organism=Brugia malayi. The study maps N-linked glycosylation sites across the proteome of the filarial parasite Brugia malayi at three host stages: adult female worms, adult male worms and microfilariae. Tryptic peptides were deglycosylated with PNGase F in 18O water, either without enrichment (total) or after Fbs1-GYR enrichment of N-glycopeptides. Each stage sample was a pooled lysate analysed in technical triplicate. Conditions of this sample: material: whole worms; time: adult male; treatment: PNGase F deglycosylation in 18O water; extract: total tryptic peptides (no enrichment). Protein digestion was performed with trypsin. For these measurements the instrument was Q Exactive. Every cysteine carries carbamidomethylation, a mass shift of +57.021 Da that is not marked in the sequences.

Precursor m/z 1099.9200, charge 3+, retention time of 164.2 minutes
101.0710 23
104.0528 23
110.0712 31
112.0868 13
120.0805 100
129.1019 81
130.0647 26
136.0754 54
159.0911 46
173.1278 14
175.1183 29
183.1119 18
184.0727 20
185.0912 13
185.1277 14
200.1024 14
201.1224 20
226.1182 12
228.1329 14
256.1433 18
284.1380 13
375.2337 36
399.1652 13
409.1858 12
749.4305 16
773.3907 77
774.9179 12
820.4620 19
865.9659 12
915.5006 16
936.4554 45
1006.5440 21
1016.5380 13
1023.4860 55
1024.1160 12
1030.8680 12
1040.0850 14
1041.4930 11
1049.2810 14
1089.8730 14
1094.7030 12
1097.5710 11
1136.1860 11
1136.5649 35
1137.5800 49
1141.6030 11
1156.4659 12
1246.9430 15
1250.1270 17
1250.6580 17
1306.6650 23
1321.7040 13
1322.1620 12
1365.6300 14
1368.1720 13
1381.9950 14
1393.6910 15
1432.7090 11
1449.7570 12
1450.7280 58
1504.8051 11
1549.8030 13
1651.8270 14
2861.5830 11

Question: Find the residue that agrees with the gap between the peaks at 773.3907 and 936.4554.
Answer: Spacing 163.0647 -> tyrosine (Y), residue mass 163.0633.

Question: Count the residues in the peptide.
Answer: Number of residues: 29.

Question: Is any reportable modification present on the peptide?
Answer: No, none.

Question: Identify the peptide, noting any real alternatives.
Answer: KLNFFVAWMIAQVVTVGSGILSYPWDTVR (99%)

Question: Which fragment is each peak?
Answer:
mz,ion
175.12,y1 +R
375.23,y3 +TV
773.39,y6 +PWD
936.46,y7 +Y
1023.49,y8 +S
1136.56,y9 +L
1306.67,y11 +GI
1393.69,y12 +S
1450.73,y13 +G
1549.80,y14 +V
749.43,b6
820.46,b7 +A
1006.54,b8 +W
1137.58,b9 +M
1250.66,b10 +I
1321.70,b11 +A
1449.76,b12 +Q
774.92,b13++ +V
1432.71,y13-H2O
865.97,b15-H2O++
915.50,b16-H2O++
1016.54,b19-NH3++
173.13,internal VT-CO
183.11,internal VT-H2O
185.13,internal IA
200.10,internal AQ
201.12,internal VT
228.13,internal LN
256.14,internal PW-CO
284.14,internal PW
399.17,internal PWD
409.19,internal NFF
101.07,immonium Q
104.05,immonium M
112.09,immonium R-NH3
120.08,immonium F
136.08,immonium Y
159.09,immonium W

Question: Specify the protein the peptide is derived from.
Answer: ADP/ATP translocase (Bm5459, A0A0I9N461), residues 226 to 254.